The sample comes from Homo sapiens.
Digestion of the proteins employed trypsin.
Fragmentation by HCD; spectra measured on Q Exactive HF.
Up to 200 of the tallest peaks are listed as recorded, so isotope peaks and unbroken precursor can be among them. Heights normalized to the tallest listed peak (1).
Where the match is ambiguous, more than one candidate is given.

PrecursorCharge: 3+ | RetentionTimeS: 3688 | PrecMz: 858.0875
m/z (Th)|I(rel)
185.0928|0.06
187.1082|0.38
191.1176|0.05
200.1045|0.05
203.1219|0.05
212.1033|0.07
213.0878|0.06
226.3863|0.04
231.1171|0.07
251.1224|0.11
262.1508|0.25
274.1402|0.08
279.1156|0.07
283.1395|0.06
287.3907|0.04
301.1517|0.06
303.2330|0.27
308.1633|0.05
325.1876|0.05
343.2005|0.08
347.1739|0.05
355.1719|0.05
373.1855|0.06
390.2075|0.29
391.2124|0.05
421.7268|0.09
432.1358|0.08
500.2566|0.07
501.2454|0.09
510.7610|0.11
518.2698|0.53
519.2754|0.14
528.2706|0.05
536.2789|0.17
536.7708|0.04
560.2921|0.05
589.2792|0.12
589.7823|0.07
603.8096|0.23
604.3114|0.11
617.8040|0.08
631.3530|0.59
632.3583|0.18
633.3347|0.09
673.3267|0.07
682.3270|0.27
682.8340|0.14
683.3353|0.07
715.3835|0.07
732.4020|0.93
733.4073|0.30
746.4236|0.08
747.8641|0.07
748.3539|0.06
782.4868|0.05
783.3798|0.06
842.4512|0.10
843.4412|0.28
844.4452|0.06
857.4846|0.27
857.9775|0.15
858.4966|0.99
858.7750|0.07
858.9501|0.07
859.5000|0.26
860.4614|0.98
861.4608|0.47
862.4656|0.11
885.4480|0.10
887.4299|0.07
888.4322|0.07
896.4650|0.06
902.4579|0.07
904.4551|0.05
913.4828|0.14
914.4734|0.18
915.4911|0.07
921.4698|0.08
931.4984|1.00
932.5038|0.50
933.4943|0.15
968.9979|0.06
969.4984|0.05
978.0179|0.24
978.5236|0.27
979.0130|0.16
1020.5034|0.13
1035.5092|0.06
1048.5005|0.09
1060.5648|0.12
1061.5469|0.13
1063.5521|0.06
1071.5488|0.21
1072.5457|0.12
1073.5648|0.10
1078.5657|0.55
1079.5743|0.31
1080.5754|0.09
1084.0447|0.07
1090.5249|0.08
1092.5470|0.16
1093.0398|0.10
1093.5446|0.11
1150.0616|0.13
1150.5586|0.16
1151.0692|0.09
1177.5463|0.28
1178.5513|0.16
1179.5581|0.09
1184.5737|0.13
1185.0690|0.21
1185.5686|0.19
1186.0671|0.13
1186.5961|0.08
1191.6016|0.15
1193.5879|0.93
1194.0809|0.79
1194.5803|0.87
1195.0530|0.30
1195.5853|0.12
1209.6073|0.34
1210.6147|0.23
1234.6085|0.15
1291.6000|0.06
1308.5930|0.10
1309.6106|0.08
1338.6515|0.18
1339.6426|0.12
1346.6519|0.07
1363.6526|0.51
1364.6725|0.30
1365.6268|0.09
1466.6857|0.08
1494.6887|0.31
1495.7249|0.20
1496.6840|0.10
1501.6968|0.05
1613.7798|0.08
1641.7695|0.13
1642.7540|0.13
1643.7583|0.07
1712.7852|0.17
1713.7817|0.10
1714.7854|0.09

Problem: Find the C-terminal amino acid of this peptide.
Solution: The residue is arginine (R).

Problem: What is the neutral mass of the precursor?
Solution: Taking the proton mass 1.00728 off the m/z and then multiplying by 3 gives 2571.241 Da.

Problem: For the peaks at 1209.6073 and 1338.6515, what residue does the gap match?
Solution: It works out to 129.0442, which fits glutamate (E) (residue mass 129.0426).

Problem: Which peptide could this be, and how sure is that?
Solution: SVSDNDIRK(+56.03)YEMFAQTLQQSR
ID confidence: highly likely, 90%

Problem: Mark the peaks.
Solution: y(2) +SR (262.1508), y(3) +Q (390.2075), y(4) +Q (518.2698), y(5) +L (631.3530), y(6) +T (732.4020), y(7) +Q (860.4614), y(8) +A (931.4984), y(9) +F (1078.5657), y(10) +M (1209.6073), y(11) +E (1338.6515), y(12) +Y (1501.6968), y(14)++ +RK(+56.03) (921.4698), y(15)++ +I (978.0179), y(17)++ +ND (1092.5470), y(18)++ +D (1150.0616), y(19)++ +S (1193.5879), b(2) +SV (187.1082), b(3) +S (274.1402), b(8) (887.4299), b(9) +K(+56.03) (1071.5488), b(9)++ (536.2789), b(10) +Y (1234.6085), b(10)++ (617.8040), b(11) +E (1363.6526), b(11)++ (682.3270), b(12) +M (1494.6887), b(13) +F (1641.7695), b(14) +A (1712.7852), y(3)-NH3 (373.1855), y(4)-H2O (500.2566), y(4)-NH3 (501.2454), y(4)-NH3++ (251.1224), y(6)-NH3 (715.3835), y(7)-H2O (842.4512), y(7)-NH3 (843.4412), y(7)-H2O++ (421.7268), y(8)-H2O (913.4828), y(8)-NH3 (914.4734), y(9)-H2O (1060.5648), y(9)-NH3 (1061.5469), y(10)-H2O (1191.6016), y(15)-H2O++ (968.9979), y(17)-NH3++ (1084.0447), y(19)-H2O++ (1184.5737), y(19)-NH3++ (1185.0690), b(11)-H2O++ (673.3267), AQ internal (200.1045), MF internal (279.1156), AQT-H2O internal (283.1395), AQT internal (301.1517), QTL-H2O internal (325.1876), QTL internal (343.2005), FAQ internal (347.1739), SDND internal (432.1358), RK(+56.03)YE internal (633.3347), y(3) isotope (391.2124), y(4) isotope (519.2754), y(5) isotope (632.3583), b(11)++ isotope (682.8340), b(11)++ 2nd isotope (683.3353), y(6) isotope (733.4073), y(7)-NH3 isotope (844.4452), y(7) isotope (861.4608), y(7) 2nd isotope (862.4656), b(8) isotope (888.4322), y(8) isotope (932.5038), y(15)-H2O++ isotope (969.4984), y(15)++ isotope (978.5236), b(9) isotope (1072.5457), y(9) isotope (1079.5743), y(9) 2nd isotope (1080.5754), y(17)++ isotope (1093.0398), y(17)++ 2nd isotope (1093.5446), y(18)++ isotope (1150.5586), y(18)++ 2nd isotope (1151.0692), y(19)-NH3++ isotope (1185.5686), y(19)-NH3++ 2nd isotope (1186.0671), y(19)++ isotope (1194.0809), y(19)++ 2nd isotope (1194.5803), y(10) isotope (1210.6147), b(14) isotope (1713.7817), b(14) 2nd isotope (1714.7854)

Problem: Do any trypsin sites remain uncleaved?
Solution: 1 altogether: after R8.